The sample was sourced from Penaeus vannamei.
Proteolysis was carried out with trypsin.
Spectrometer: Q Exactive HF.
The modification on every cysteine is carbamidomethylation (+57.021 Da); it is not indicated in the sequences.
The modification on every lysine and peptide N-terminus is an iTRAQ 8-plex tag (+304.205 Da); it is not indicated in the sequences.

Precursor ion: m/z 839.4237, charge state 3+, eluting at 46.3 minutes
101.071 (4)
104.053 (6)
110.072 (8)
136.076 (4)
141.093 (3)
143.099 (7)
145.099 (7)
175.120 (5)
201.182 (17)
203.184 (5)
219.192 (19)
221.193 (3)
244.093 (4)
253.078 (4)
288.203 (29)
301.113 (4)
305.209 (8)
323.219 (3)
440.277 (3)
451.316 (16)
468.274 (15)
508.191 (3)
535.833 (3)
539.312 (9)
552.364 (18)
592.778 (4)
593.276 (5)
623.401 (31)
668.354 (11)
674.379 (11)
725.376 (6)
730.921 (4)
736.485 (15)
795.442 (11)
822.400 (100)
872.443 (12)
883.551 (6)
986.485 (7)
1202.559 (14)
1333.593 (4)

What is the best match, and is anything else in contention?
YAEGFNTDMGDQFIATK
Assignment confidence: 0.99

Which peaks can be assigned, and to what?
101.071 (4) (immonium Q)
104.053 (6) (immonium M)
110.072 (8) (?)
136.076 (4) (immonium Y)
141.093 (3) (?)
143.099 (7) (?)
145.099 (7) (?)
175.120 (5) (?)
201.182 (17) (?)
203.184 (5) (?)
219.192 (19) (?)
221.193 (3) (?)
244.093 (4) (?)
253.078 (4) (?)
288.203 (29) (?)
301.113 (4) (int GDQ)
305.209 (8) (tag ion)
323.219 (3) (?)
440.277 (3) (a1)
451.316 (16) (y1)
468.274 (15) (b1)
508.191 (3) (?)
535.833 (3) (?)
539.312 (9) (b2)
552.364 (18) (y2)
592.778 (4) (?)
593.276 (5) (?)
623.401 (31) (y3)
668.354 (11) (b3)
674.379 (11) (?)
725.376 (6) (b4)
730.921 (4) (?)
736.485 (15) (y4)
795.442 (11) (?)
822.400 (100) (?)
872.443 (12) (b5)
883.551 (6) (y5)
986.485 (7) (b6)
1202.559 (14) (b8)
1333.593 (4) (b9)

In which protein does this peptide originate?
NADH dehydrogenase [ubiquinone] 1 alpha subcomplex subunit 10, mitochondrial (C7M84_017349, A0A3R7SKG8), residues 400 to 416.

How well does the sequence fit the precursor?
The m/z should be 839.4244 in theory, so the error is -0.9 ppm.

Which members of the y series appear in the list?
y1, y2, y3, y4 and y5.